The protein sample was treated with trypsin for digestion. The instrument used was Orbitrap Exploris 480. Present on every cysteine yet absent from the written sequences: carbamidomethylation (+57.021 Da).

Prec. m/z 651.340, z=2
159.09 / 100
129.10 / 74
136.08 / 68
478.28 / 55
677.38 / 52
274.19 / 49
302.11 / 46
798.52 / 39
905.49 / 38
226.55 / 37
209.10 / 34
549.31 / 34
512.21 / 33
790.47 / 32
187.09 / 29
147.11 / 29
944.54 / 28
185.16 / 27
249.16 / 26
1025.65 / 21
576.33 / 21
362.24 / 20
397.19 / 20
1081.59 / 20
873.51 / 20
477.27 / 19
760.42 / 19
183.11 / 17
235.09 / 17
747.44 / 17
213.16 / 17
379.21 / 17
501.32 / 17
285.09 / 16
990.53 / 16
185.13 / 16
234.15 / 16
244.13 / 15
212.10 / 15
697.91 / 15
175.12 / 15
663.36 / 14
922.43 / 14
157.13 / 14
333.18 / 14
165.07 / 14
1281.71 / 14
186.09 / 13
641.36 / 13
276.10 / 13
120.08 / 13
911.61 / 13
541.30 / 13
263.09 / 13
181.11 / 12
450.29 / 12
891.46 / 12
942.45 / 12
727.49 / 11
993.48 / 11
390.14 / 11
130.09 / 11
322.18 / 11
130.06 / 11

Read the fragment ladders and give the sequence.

With m/z 651.340 and charge 2+, the precursor has a neutral mass of 1300.665 Da.

y ions read from the C-terminal end; the starting point is water plus a proton (19.018):
y1 147.11: +128.09 = K
y2 234.15: +87.04 = S
y3 362.24: +128.09 = K
y4 477.27: +115.03 = D
y5 576.33: +99.06 = V
y6 677.38: +101.05 = T
y7 790.47: +113.09 = L/I
y8 905.49: +115.02 = D
What is left from the last y ion to MH+: 396.18 = a gap of unknown composition

b ions, from the N-terminus, starting at a proton (1.007):
b? 397.19: +396.18 = a gap of unknown composition
b? 512.21: +115.02 = D

So far the sequence reads {396.18}DLTVDKSK, with masses in place of the unread parts. Mass does not tell L from I, so L stands for either.

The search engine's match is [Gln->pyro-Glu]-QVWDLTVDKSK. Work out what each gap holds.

The gap of 396.18 is [Gln->pyro-Glu]-QVW, calculated 396.180.
Its calculated mass is 1300.666 Da, and the precursor gives 1300.665.

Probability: 99%
Peak annotations: y1-H2O at 129.10, y1-NH3 at 130.09, y1 at 147.11, W immonium at 159.09, a2 at 183.11, y2 at 234.15, y3 at 362.24, b3 at 397.19, y4 at 477.27, b4 at 512.21, y5 at 576.33, y6 at 677.38, y7 at 790.47, y8 at 905.49, b8-H2O at 922.43